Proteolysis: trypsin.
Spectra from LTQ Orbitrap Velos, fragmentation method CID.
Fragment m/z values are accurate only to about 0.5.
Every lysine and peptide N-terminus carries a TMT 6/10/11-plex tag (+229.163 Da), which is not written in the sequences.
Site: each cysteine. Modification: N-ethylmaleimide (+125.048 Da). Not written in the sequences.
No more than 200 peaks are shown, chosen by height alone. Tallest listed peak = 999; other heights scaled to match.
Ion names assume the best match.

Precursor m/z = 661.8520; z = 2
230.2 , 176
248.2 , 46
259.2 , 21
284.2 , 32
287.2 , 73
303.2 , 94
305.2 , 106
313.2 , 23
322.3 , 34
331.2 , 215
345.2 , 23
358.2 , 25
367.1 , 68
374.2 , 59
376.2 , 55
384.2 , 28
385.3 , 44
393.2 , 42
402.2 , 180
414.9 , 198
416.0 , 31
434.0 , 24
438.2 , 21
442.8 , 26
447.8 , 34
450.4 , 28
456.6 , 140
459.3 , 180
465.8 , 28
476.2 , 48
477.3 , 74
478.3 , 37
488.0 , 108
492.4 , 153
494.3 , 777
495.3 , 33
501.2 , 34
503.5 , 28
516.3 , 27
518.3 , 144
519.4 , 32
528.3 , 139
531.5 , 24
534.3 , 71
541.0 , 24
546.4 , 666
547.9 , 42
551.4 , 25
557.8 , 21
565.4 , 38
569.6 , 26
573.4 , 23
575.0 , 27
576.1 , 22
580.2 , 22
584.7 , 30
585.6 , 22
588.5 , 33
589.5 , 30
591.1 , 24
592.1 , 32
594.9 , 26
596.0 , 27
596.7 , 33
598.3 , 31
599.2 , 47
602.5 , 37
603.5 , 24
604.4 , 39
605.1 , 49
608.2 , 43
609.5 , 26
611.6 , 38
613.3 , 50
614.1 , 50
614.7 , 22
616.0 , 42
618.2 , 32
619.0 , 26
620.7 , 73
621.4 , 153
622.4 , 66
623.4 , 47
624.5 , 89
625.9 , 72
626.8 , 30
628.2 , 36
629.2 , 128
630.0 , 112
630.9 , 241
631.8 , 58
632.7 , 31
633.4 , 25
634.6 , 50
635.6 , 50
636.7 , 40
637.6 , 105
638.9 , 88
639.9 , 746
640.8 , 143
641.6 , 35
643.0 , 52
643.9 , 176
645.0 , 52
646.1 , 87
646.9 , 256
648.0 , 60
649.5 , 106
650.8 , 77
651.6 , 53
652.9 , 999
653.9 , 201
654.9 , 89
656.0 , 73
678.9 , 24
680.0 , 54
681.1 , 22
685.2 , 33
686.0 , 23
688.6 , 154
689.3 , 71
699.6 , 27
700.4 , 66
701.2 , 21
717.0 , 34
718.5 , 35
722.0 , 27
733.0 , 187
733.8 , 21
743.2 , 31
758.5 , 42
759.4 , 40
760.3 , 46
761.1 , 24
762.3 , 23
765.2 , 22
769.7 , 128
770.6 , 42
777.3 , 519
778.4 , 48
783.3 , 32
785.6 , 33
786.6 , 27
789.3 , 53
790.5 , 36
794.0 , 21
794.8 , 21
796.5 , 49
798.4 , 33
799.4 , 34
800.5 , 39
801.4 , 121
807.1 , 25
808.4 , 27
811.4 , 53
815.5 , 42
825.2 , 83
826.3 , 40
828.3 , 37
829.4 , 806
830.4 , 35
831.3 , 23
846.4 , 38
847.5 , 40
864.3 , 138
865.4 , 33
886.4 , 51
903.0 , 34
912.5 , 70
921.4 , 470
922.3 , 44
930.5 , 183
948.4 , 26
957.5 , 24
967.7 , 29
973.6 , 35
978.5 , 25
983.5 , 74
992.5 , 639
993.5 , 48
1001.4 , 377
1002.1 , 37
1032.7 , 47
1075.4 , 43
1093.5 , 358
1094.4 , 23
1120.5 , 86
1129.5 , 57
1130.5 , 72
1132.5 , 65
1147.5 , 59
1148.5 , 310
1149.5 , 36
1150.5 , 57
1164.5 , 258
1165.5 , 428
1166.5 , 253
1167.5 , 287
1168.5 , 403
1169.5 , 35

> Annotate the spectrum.
393.2 → y3 +AFR
494.3 → y4 +T
777.3 → y7 +PGE
864.3 → y8 +S
921.4 → y9 +G
992.5 → y10 +A
331.2 → b1 +T
402.2 → b2 +A
459.3 → b3 +G
546.4 → b4 +S
700.4 → b6 +PG
829.4 → b7 +E
930.5 → b8 +T
1001.4 → b9 +A
1148.5 → b10 +F
305.2 → y2-17
846.4 → y8-18
384.2 → b2-18
528.3 → b4-18
811.4 → b7-18
912.5 → b8-18
983.5 → b9-18
1130.5 → b10-18
303.2 → a1
374.2 → a2
518.3 → a4
801.4 → a7
652.9 → precursor-18(2+)
495.3 → y4 isotope
701.2 → b6 isotope
778.4 → y7 isotope
830.4 → b7 isotope
865.4 → y8 isotope
922.3 → y9 isotope
993.5 → y10 isotope
1149.5 → b10 isotope

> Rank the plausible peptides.
* TAGSPGETAFR: high